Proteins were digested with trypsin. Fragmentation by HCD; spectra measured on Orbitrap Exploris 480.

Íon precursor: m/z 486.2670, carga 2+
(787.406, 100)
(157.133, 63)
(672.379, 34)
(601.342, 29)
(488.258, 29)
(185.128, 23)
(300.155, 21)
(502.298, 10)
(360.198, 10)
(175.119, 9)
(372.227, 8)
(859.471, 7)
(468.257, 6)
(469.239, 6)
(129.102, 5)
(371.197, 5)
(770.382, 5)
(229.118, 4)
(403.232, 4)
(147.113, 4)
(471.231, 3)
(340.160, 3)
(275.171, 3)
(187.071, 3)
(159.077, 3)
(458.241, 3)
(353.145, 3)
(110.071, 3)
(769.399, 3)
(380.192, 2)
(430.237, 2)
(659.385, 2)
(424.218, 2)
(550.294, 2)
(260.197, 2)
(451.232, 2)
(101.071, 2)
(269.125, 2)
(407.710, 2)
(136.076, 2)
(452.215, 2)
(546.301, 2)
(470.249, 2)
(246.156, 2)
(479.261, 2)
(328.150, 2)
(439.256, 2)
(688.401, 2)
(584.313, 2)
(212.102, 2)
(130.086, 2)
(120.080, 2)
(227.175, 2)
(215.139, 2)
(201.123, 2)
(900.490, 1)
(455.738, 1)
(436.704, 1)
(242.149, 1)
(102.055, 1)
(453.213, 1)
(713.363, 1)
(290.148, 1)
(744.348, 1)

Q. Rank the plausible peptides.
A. ALDALQNAR (0.99)

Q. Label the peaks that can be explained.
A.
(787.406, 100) y7
(157.133, 63) a2
(672.379, 34) y6
(601.342, 29) y5
(488.258, 29) y4
(185.128, 23) b2
(300.155, 21) b3
(502.298, 10) n/a
(360.198, 10) y3
(175.119, 9) y1
(372.227, 8) n/a
(859.471, 7) n/a
(468.257, 6) n/a
(469.239, 6) n/a
(129.102, 5) n/a
(371.197, 5) n/a
(770.382, 5) y7-NH3
(229.118, 4) int LD
(403.232, 4) n/a
(147.113, 4) n/a
(471.231, 3) y4-NH3
(340.160, 3) n/a
(275.171, 3) n/a
(187.071, 3) int DA
(159.077, 3) int DA-CO
(458.241, 3) n/a
(353.145, 3) n/a
(110.071, 3) n/a
(769.399, 3) y7-H2O
(380.192, 2) n/a
(430.237, 2) n/a
(659.385, 2) n/a
(424.218, 2) n/a
(550.294, 2) n/a
(260.197, 2) n/a
(451.232, 2) n/a
(101.071, 2) Imm-Q
(269.125, 2) n/a
(407.710, 2) n/a
(136.076, 2) n/a
(452.215, 2) n/a
(546.301, 2) n/a
(470.249, 2) y4-H2O
(246.156, 2) y2
(479.261, 2) n/a
(328.150, 2) n/a
(439.256, 2) n/a
(688.401, 2) n/a
(584.313, 2) y5-NH3
(212.102, 2) n/a
(130.086, 2) n/a
(120.080, 2) n/a
(227.175, 2) n/a
(215.139, 2) n/a
(201.123, 2) int LD-CO
(900.490, 1) y8
(455.738, 1) n/a
(436.704, 1) n/a
(242.149, 1) int LQ
(102.055, 1) n/a
(453.213, 1) n/a
(713.363, 1) n/a
(290.148, 1) n/a
(744.348, 1) n/a